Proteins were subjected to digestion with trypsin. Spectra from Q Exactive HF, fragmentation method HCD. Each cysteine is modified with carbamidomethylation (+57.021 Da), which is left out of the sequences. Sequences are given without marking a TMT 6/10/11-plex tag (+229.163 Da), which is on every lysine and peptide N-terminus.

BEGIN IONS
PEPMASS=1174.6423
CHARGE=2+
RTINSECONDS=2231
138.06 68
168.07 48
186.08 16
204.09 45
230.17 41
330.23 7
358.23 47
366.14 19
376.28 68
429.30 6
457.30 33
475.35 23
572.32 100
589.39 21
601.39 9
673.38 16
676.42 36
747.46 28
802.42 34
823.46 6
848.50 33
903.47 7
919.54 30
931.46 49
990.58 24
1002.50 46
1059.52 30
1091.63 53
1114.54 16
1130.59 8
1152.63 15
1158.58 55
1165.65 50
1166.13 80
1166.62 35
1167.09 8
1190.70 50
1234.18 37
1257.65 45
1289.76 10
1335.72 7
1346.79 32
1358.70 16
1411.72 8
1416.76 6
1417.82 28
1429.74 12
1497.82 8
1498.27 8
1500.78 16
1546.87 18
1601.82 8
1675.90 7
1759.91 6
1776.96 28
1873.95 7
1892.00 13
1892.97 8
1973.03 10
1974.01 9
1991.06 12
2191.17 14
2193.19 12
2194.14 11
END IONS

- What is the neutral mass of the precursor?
  By the relation M = (m/z − 1.00728) × 2, M is 2347.270 Da.

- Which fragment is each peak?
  [(376.28, "y1 +K"), (475.35, "y2 +V"), (589.39, "y3 +N"), (676.42, "y4 +S"), (747.46, "y5 +A"), (848.50, "y6 +T"), (919.54, "y7 +A"), (990.58, "y8 +A"), (1091.63, "y9 +T"), (1190.70, "y10 +V"), (1289.76, "y11 +V"), (1346.79, "y12 +G"), (1417.82, "y13 +A"), (1546.87, "y14 +E"), (1675.90, "y15 +E"), (1776.96, "y16 +T"), (1892.00, "y17 +D"), (1991.06, "y18 +V"), (358.23, "b1 +Q"), (457.30, "b2 +V"), (572.32, "b3 +D"), (673.38, "b4 +T"), (802.42, "b5 +E"), (931.46, "b6 +E"), (1002.50, "b7 +A"), (1059.52, "b8 +G"), (1158.58, "b9 +V"), (1257.65, "b10 +V"), (1358.70, "b11 +T"), (1429.74, "b12 +A"), (1500.78, "b13 +A"), (1601.82, "b14 +T"), (1759.91, "b16 +AS"), (1873.95, "b17 +N"), (1411.72, "b12-H2O"), (330.23, "a1"), (429.30, "a2"), (903.47, "a6"), (1130.59, "a9"), (1166.13, "precursor-NH3^2"), (230.17, "tag ion")]

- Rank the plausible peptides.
    QVDTEEAGVVTAATASNVK, 99%

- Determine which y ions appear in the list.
  y1, y2, y3, y4, y5, y6, y7, y8, y9, y10, y11, y12, y13, y14, y15, y16, y17 and y18.

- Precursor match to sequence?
  With a calculated m/z of 1174.6391, the error comes to +2.7 ppm.